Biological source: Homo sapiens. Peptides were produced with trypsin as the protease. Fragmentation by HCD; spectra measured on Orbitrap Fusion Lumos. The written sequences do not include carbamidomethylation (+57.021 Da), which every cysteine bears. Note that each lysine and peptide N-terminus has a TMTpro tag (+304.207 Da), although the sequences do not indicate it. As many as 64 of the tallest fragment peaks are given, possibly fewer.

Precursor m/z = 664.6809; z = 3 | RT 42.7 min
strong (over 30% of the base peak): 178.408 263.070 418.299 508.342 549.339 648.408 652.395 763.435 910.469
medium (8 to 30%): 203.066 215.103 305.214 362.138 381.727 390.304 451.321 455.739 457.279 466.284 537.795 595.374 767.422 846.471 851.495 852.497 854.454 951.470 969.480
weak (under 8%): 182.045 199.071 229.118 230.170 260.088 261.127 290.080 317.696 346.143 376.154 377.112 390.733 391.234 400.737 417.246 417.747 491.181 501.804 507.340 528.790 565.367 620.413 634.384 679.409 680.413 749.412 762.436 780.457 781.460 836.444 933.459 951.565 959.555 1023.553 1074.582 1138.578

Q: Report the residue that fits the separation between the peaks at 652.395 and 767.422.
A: Here the gap is 115.027, a match for aspartate (D) with its residue mass of 115.027.

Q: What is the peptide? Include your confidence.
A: IMVDM(ox)LDSDGSGK
Confidence in the match: 0.99

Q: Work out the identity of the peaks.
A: {"b4": 763.435, "b2": 549.339, "y2": 508.342, "b5": 910.469, "b3": 648.408, "y4": 652.395, "b1": 418.299, "DM(ox) internal": 263.070, "y3": 595.374, "y6": 854.454, "y1": 451.321, "y5": 767.422, "b5-CH4SO": 846.471, "y7": 969.480, "VDM(ox) internal": 362.138, "DS internal": 203.066, "a1": 390.304, "y7-H2O": 951.470, "cleaved tag": 305.214, "VD internal": 215.103, "b6": 1023.553, "y4-H2O": 634.384, "y6-H2O": 836.444, "a3": 620.413, "DM(ox)L internal": 376.154, "b7-CH4SO": 1074.582, "y5-H2O": 749.412, "b7": 1138.578, "DM(ox)LD internal": 491.181, "MVD internal": 346.143, "y4-H2O^2": 317.696, "LD internal": 229.118, "M(ox)L internal": 261.127, "b6-CH4SO": 959.555, "SDG internal": 260.088}

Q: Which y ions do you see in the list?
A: y1, y2, y3, y4, y5, y6 and y7.

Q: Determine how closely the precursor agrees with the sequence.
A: By calculation the m/z is 664.6806, which means an error of +0.4 ppm.

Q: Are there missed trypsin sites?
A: No missed cleavages.